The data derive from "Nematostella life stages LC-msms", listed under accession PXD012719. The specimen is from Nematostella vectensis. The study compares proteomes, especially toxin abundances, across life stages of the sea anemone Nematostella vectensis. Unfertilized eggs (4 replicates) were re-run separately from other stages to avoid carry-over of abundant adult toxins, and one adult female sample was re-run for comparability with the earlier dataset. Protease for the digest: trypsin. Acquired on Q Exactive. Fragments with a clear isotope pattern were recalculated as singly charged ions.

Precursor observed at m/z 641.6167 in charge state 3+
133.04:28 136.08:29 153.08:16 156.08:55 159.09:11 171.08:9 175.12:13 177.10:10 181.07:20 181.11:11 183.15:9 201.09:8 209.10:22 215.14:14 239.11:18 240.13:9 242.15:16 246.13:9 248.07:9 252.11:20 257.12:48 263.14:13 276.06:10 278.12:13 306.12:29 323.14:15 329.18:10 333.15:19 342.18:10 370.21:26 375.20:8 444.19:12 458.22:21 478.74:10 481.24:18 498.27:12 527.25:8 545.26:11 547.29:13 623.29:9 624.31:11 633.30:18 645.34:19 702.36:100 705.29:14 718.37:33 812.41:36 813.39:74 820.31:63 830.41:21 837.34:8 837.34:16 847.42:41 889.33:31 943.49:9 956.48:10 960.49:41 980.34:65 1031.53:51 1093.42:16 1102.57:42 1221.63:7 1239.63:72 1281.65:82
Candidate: KEAESC[Carbamidomethyl]DC[Carbamidomethyl]IQGFQLTH - tentative, 50%; or KEAESC[Carbamidomethyl]DC[Carbamidomethyl]LQGFQLTH - tentative, 50%
Leucine and isoleucine cannot be told apart here.
Measured neutral mass: 1921.828 Da
Annotation for the first candidate: 156.08 [y1]; 257.12 [y2]; 370.21 [y3]; 498.27 [y4]; 645.34 [y5]; 702.36 [y6]; 830.41 [y7]; 943.49 [y8]; 329.18 [b3]; 458.22 [b4]; 545.26 [b5]; 705.29 [b6]; 820.31 [b7]; 980.34 [b8]; 1093.42 [b9]; 239.11 [y2-H2O]; 481.24 [y4-NH3]; 812.41 [y7-H2O]; 813.39 [y7-NH3]; 240.13 [b2-H2O]; 527.25 [b5-H2O]; 201.09 [int. EA]; 215.14 [int. LT]; 242.15 [int. IQ]; 248.07 [int. SC[Carbamidomethyl]]; 276.06 [int. C[Carbamidomethyl]D]; 333.15 [int. QGF]; 133.04 [Imm-C(cam)]